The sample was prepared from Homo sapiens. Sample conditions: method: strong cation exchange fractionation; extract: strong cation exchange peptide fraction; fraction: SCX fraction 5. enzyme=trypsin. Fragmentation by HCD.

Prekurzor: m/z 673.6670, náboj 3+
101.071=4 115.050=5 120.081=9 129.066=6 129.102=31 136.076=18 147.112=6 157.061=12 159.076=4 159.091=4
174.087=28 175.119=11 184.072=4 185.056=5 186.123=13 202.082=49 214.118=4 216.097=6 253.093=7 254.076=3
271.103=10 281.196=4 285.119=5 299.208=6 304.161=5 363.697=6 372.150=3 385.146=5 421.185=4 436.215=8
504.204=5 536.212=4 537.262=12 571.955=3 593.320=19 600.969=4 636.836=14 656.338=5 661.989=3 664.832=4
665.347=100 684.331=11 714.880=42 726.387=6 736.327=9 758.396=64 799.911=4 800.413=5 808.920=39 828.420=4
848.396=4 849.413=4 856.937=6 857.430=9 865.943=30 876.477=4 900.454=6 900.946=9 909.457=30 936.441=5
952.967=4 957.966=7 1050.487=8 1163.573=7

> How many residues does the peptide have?
20 residues in total.

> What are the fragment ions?
y1 = 175.119; y11++ = 593.320; y12++ = 636.836; y13++ = 665.347; y14++ = 714.880; y15++ = 758.396; y16++ = 808.920; y17++ = 865.943; y18++ = 909.457; y19++ = 952.967; b2 = 202.082; b5 = 504.204; y16-H2O++ = 799.911; y16-NH3++ = 800.413; y17-H2O++ = 856.937; y17-NH3++ = 857.430; y18-H2O++ = 900.454; y18-NH3++ = 900.946; b2-H2O = 184.072; b2-NH3 = 185.056; b3-H2O = 271.103; b4-H2O = 385.146; a2 = 174.087; int. NT = 216.097

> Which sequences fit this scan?
#1 NSSNTSVGSPSNTIGRTPSR [99%]